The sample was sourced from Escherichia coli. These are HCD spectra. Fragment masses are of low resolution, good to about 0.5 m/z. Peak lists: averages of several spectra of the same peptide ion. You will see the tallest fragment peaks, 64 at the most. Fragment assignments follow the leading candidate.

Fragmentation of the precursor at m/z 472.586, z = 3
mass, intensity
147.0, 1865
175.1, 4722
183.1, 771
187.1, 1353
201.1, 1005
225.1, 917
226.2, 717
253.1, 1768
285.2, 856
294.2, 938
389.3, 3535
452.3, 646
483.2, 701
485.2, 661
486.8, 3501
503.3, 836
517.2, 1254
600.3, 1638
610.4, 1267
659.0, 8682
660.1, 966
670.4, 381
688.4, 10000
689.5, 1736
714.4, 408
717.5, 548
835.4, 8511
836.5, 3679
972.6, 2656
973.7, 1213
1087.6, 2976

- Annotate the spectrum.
  175.1  y1
389.3  y3
688.4  y5
835.4  y6
972.6  y7
486.8  y7^2
1087.6  y8
659.0  y10^2
201.1  b2
485.2  y4-17
670.4  y5-18
183.1  b2-18
689.5  y5 iso1
836.5  y6 iso1
973.7  y7 iso1

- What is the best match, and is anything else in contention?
  1) VTQDHFWLTLR [0.99]

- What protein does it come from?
  Miniconductance mechanosensitive channel MscM (mscM, P39285), residues 510 to 520.

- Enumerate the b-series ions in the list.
  b2.

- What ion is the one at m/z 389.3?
  m/z 389.3 is assigned as y3, that is, the last 3 residues (TLR), charge 1+.